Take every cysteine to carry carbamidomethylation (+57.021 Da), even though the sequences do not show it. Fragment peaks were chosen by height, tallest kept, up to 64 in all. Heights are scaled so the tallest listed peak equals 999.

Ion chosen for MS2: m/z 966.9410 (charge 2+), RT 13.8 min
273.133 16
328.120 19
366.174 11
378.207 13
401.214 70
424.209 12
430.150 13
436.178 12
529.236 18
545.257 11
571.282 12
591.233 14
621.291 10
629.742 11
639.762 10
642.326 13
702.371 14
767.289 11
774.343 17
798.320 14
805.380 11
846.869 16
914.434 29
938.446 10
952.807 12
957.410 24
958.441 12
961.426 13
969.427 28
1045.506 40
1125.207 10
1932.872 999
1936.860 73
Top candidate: HYIDLCQEGDSTIPER, probability 90%
Mods: only the fixed ones
Chemical formula: C81H125N23O30S
Monoisotopic mass: 1931.8683 Da
Precursor error: -0.5 ppm
Intensity explained: 72%
Cleavages seen: 4 of 15
Organism: Akkermansia muciniphila
Matched peaks:
273.133 16 a2
328.120 19 unassigned
366.174 11 unassigned
378.207 13 unassigned
401.214 70 y3
424.209 12 unassigned
430.150 13 unassigned
436.178 12 unassigned
529.236 18 b4
545.257 11 unassigned
571.282 12 unassigned
591.233 14 unassigned
621.291 10 unassigned
629.742 11 unassigned
639.762 10 unassigned
642.326 13 b5
702.371 14 y6
767.289 11 unassigned
774.343 17 unassigned
798.320 14 unassigned
805.380 11 unassigned
846.869 16 unassigned
914.434 29 unassigned
938.446 10 unassigned
952.807 12 unassigned
957.410 24 unassigned
958.441 12 p-NH3++
961.426 13 unassigned
969.427 28 unassigned
1045.506 40 unassigned
1125.207 10 unassigned
1932.872 999 p
1936.860 73 unassigned

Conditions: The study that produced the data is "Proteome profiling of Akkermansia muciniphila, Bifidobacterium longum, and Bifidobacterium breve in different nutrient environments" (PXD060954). This sample is of Akkermansia muciniphila ATCC BAA-835 origin. Sample conditions: strain: ATCC BAA-835; treatment: monoculture; medium: BHI base medium; material: cell pellet; time: 24 h. The proteins had been digested by trypsin. The spectra were recorded on timsTOF Pro.